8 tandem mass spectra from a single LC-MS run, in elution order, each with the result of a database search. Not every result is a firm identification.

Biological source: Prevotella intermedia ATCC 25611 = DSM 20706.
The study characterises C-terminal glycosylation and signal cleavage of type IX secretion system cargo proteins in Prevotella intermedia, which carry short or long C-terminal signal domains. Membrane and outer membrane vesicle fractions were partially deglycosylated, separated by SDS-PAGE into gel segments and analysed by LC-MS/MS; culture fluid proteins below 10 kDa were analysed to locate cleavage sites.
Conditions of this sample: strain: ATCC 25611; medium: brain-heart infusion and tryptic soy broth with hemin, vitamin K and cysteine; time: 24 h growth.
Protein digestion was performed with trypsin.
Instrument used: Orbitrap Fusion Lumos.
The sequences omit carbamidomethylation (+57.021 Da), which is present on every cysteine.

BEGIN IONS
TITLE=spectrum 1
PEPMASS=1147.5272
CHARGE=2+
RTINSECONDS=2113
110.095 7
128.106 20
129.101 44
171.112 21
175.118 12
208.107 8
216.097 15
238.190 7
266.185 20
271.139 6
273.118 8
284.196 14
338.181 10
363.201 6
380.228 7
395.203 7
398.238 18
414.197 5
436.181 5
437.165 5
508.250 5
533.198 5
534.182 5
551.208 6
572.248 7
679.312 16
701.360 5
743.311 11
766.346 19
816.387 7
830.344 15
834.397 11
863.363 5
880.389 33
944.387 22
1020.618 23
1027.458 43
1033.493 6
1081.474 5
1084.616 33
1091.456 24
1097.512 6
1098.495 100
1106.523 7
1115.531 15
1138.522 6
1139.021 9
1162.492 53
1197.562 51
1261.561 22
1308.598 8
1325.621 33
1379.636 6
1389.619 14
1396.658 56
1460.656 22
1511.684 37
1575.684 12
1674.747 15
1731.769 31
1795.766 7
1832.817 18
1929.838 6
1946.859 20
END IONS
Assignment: [+42.0106]-LKNTGYDAQVAFNSGNSM[+15.9949]YR
Estimated confidence: 85%
Could also be: none in contention
Matched peaks: 128.106 a1, 175.118 y1, 266.185 b2-H2O, 273.118 int NTG, 284.196 b2, 338.181 y2, 380.228 b3-H2O, 398.238 b3, 414.197 int DAQV, 436.181 int NTGY, 437.165 int TGYD, 508.250 y4-CH4SO, 572.248 y4, 679.312 y6-CH4SO, 701.360 b6-H2O, 743.311 y6, 766.346 y7-CH4SO, 816.387 b7-H2O, 830.344 y7, 834.397 b7, 880.389 y8-CH4SO, 944.387 y8, 1027.458 y9-CH4SO, 1033.493 b9, 1091.456 y9, 1098.495 y10-CH4SO, 1115.531 b10-NH3, 1138.522 precursor-H2O²⁺, 1139.021 precursor-NH3²⁺, 1162.492 y10, 1197.562 y11-CH4SO, 1261.561 y11, 1325.621 y12-CH4SO, 1389.619 y12, 1396.658 y13-CH4SO, 1460.656 y13, 1511.684 y14-CH4SO, 1575.684 y14, 1674.747 y15-CH4SO, 1731.769 y16-CH4SO, 1795.766 y16, 1832.817 y17-CH4SO, 1946.859 y18-CH4SO

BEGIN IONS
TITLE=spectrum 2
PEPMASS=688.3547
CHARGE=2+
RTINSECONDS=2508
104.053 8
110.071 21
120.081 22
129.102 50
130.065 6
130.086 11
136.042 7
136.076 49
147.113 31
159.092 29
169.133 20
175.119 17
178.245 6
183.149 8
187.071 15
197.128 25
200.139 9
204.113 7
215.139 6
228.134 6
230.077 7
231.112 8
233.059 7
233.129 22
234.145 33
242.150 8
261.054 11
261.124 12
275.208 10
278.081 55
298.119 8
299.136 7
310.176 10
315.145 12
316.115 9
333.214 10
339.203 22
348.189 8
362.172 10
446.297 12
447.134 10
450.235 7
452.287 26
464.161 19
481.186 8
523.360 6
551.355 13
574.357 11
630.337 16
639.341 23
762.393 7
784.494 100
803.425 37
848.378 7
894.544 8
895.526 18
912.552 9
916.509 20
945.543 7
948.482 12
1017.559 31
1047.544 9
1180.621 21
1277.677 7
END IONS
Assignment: M[+31.9898]NWQPIQLVSK
Estimated confidence: 85%
Could also be: none in contention
Matched peaks: 104.053 Imm-M, 129.102 y1-H2O, 130.086 y1-NH3, 136.042 a1, 147.113 y1, 159.092 Imm-W, 234.145 y2, 261.054 b2-NH3, 278.081 b2, 333.214 y3, 339.203 int QPI, 446.297 y4, 447.134 b3-NH3, 452.287 int PIQL, 464.161 b3, 551.355 int PIQLV, 574.357 y5, 784.494 y7, 894.544 y8-H2O, 895.526 y8-NH3, 912.552 y8

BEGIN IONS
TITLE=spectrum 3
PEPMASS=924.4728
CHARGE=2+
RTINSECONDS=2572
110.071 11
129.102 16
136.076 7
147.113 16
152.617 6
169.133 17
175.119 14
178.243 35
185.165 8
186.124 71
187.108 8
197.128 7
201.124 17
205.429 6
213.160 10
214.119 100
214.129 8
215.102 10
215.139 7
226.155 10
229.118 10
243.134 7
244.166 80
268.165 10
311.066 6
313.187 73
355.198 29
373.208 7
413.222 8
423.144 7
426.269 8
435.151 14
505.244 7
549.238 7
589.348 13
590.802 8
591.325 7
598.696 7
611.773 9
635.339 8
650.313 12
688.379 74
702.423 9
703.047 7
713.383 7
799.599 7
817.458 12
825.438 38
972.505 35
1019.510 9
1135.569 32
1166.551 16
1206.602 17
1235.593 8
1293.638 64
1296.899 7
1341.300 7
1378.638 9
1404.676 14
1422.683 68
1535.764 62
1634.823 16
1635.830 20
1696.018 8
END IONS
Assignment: NVVLESAYFHPTW[+15.9949]IR
Estimated confidence: 70%
Could also be: none in contention
Matched peaks: 110.071 Imm-H, 136.076 Imm-Y, 175.119 y1, 185.165 int VL-CO, 186.124 a2, 213.160 int VL, 214.119 b2, 215.139 int LE-CO, 243.134 int LE, 313.187 b3, 426.269 b4, 591.325 y4, 688.379 y5, 713.383 b7, 825.438 y6, 972.505 y7, 1135.569 y8, 1206.602 y9, 1293.638 y10, 1404.676 y11-H2O, 1422.683 y11, 1535.764 y12, 1634.823 y13, 1635.830 y13 13C

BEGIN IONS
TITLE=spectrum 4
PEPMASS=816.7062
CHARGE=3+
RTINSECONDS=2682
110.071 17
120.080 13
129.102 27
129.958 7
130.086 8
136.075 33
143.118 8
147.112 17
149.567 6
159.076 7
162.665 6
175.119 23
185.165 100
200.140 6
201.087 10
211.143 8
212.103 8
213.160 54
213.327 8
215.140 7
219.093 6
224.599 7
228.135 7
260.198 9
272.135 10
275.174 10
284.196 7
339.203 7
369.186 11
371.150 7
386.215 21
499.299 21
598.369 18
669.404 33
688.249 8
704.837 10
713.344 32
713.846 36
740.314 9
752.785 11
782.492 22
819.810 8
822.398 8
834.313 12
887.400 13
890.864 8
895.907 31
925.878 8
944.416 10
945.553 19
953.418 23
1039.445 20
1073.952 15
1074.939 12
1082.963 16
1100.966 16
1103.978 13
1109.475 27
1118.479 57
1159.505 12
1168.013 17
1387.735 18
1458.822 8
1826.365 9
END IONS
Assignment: IVASGDDYSDGEQQYLAVLPNR with a potassium ion in place of a proton (+37.956 Da) (unlocalised)
Estimated confidence: 90%
Could also be: none in contention
Matched peaks: 136.075 Imm-Y, 159.076 int AS, 175.119 y1, 185.165 a2, 211.143 int LP, 212.103 int PN, 213.160 b2, 272.135 y2-NH3, 284.196 b3, 369.186 y3-NH3, 386.215 y3, 499.299 y4, 598.369 y5, 669.404 y6, 704.837 y12-NH3²⁺, 713.344 y12²⁺, 713.846 y12²⁺ 13C, 782.492 y7, 887.400 y15-NH3²⁺, 895.907 y15²⁺, 944.416 y16-H2O²⁺, 945.553 y8, 953.418 y16²⁺, 1039.445 y18²⁺, 1073.952 y19-H2O²⁺, 1082.963 y19²⁺, 1109.475 y20-H2O²⁺, 1118.479 y20²⁺, 1159.505 y21-NH3²⁺, 1168.013 y21²⁺

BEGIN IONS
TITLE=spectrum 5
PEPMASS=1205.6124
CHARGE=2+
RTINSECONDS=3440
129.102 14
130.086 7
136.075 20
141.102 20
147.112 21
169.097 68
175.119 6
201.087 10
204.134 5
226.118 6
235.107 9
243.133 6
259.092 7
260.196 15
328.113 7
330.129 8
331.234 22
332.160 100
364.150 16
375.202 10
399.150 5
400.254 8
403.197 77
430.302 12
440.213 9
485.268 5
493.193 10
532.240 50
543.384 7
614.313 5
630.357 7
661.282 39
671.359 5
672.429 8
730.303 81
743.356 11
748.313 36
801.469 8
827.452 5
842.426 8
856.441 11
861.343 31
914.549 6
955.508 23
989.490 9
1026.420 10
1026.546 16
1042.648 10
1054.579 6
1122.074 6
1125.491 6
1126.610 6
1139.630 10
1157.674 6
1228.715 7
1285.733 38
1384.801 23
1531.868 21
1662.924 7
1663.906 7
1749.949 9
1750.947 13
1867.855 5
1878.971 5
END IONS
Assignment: [+26.0157]-AAYAEESMFVGADKLEELVALK
Estimated confidence: 90%
Could also be: none in contention
Matched peaks: 129.102 y1-H2O, 130.086 y1-NH3, 136.075 Imm-Y, 141.102 a2, 147.112 y1, 169.097 b2, 201.087 int AE, 235.107 int AY, 243.133 int LE, 259.092 int EE, 260.196 y2, 330.129 int AEE, 331.234 y3, 332.160 b3, 364.150 int YAE, 375.202 a4, 403.197 b4, 430.302 y4, 493.193 int YAEE, 532.240 b5, 543.384 y5, 661.282 b6, 672.429 y6, 730.303 b7-H2O, 748.313 b7, 801.469 y7, 861.343 b8-H2O, 914.549 y8, 1026.420 b9, 1042.648 y9, 1125.491 b10, 1157.674 y10, 1228.715 y11, 1285.733 y12, 1384.801 y13, 1531.868 y14, 1662.924 y15, 1749.949 y16, 1750.947 y16 13C, 1878.971 y17

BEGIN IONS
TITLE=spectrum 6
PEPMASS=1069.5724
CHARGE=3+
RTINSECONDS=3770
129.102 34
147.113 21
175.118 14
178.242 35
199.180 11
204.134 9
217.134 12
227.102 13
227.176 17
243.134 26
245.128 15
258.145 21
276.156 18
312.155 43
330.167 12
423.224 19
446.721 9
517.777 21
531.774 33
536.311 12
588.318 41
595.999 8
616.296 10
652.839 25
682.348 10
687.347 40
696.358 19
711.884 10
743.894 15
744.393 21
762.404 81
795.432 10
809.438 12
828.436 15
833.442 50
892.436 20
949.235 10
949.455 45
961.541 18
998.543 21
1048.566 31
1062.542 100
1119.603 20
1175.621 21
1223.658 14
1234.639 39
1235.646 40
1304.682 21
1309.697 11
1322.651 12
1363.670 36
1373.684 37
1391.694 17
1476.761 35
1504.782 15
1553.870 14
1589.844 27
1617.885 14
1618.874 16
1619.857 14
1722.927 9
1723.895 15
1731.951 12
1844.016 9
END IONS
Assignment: [+42.0106]-RLYNMTAGIIESLLLIEDASKAPELFEK
Estimated confidence: 20%
Could also be: [+42.0106]-RLYNMTAGIIESLLLLEDASKAPELFEK (prob. 20%)
I/L variants: identical fragment masses.
Matched peaks for the first candidate: 129.102 y1-H2O, 147.113 y1, 199.180 int II-CO, 227.102 int PE, 227.176 int II, 243.134 int IE, 258.145 y2-H2O, 276.156 y2, 312.155 int IES-H2O, 330.167 int IES, 423.224 y3, 446.721 b7²⁺, 531.774 b9²⁺, 536.311 y4, 588.318 b10²⁺, 616.296 int PELFE, 652.839 b11²⁺, 682.348 y12²⁺, 687.347 b12-H2O²⁺, 696.358 b12²⁺, 743.894 b13-H2O²⁺, 744.393 y6-H2O, 762.404 y6, 795.432 y14²⁺, 809.438 b14²⁺, 833.442 y7, 892.436 b7, 949.455 b8, 961.541 y8, 1048.566 y9, 1062.542 b9, 1119.603 y10, 1175.621 b10, 1234.639 y11, 1235.646 y11 13C, 1304.682 b11, 1309.697 y24²⁺, 1363.670 y12, 1373.684 b12-H2O, 1391.694 b12, 1476.761 y13, 1504.782 b13, 1589.844 y14, 1617.885 b14, 1618.874 b14 13C, 1844.016 b16

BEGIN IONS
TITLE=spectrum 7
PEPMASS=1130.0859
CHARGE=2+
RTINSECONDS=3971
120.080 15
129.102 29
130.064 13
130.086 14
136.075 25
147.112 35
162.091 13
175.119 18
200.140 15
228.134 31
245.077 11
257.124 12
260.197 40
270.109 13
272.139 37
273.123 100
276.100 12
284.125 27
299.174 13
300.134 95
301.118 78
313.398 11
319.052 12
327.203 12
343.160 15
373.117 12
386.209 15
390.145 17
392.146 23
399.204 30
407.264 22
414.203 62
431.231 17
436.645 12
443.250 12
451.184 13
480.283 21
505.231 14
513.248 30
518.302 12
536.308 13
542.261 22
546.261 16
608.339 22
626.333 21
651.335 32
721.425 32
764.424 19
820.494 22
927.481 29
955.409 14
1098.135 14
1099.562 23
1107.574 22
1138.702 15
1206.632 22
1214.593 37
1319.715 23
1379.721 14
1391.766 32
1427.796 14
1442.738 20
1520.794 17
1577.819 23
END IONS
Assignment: [+26.0157]-SWVNINEALEADAVIQGYIK
Estimated confidence: 85%
Could also be: none in contention
Matched peaks: 129.102 y1-H2O, 130.086 y1-NH3, 136.075 Imm-Y, 147.112 y1, 260.197 y2, 272.139 a2, 299.174 int IQG, 300.134 b2, 327.203 int VNI, 399.204 b3, 480.283 y4, 513.248 b4, 608.339 y5, 626.333 b5, 721.425 y6, 820.494 y7, 1206.632 y11, 1319.715 y12

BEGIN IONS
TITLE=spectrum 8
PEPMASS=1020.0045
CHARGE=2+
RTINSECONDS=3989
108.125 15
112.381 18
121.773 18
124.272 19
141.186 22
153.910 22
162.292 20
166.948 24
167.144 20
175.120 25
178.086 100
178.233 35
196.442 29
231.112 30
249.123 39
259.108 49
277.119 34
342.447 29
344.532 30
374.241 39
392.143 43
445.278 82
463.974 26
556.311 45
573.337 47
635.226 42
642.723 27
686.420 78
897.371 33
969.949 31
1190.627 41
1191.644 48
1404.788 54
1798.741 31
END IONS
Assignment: [+42.0106]-YADNETLEDFILQAGGLK
Estimated confidence: 40%
Could also be: none in contention
Matched peaks: 178.086 a1, 249.123 a2, 259.108 b2-H2O, 277.119 b2, 374.241 y4, 392.143 b3, 445.278 y5, 556.311 y6-NH3, 573.337 y6, 635.226 b5, 686.420 y7, 1404.788 y13